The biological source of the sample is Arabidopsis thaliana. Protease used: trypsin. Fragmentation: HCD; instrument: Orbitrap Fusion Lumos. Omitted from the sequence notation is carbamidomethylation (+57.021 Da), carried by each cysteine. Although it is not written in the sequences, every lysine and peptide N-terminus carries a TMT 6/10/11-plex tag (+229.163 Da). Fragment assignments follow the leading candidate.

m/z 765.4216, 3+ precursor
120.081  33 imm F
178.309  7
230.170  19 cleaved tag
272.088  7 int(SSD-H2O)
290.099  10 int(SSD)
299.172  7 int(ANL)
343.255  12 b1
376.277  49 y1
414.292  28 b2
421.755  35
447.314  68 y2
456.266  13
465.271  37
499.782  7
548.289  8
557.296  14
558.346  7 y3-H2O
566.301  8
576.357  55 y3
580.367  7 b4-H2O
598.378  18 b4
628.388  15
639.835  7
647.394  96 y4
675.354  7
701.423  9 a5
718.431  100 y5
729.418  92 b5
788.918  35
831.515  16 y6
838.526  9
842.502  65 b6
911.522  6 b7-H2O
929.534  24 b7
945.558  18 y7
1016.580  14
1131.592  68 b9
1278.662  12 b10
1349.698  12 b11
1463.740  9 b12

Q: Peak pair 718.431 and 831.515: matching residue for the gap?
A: The two peaks differ by 113.084; this matches leucine or isoleucine (L/I), residue mass 113.084.

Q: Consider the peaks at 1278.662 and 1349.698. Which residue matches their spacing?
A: A difference of 71.036 is observed; it matches alanine (A), residue mass 71.037.

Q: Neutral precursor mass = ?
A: Evaluating 3 × (m/z − 1.00728) gives 2293.243 Da.

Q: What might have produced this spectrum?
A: IAPSMLSSDFANLAAEAK
Confidence: near certain, 99%
Alternative assignments: n/a

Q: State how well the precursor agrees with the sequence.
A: Compared with the calculated m/z (765.4204), the error amounts to +1.6 ppm.

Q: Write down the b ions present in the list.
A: b1, b2, b4, b5, b6, b7, b9, b10, b11 and b12.

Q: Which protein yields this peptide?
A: ribulose-phosphate 3-epimerase (AT9943_LOCUS4496, A0A7G2E5Z7), residues 157 to 174; it is shared, with other genes numbering 1.